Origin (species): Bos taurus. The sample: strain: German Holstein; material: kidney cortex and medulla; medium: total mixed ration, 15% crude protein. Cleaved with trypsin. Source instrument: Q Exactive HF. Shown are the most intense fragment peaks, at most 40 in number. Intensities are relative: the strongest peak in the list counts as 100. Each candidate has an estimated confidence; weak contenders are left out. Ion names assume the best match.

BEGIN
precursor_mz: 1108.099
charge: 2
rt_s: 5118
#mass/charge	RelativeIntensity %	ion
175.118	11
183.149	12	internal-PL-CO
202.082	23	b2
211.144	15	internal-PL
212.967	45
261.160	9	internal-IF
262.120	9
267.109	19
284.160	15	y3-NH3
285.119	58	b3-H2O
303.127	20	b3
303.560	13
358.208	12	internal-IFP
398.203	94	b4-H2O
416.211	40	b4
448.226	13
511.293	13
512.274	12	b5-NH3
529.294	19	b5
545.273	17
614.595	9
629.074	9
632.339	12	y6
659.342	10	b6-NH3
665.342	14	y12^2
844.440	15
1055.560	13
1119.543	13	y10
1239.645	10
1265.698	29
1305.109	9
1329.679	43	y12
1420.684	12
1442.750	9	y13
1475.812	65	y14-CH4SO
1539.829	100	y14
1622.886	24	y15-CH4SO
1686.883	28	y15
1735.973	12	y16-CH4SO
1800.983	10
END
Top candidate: NSTIIFPLPIDMLQAIM(ox)GPK (prob. 99%)
Theoretical neutral mass: 2214.1792 Da | Cleavages seen: 9 of 19 | Protein: STOM protein (STOM, A8E4P3) | Location: 264-283 | Protein's organism: Bos taurus | Measured neutral mass: 2214.183 Da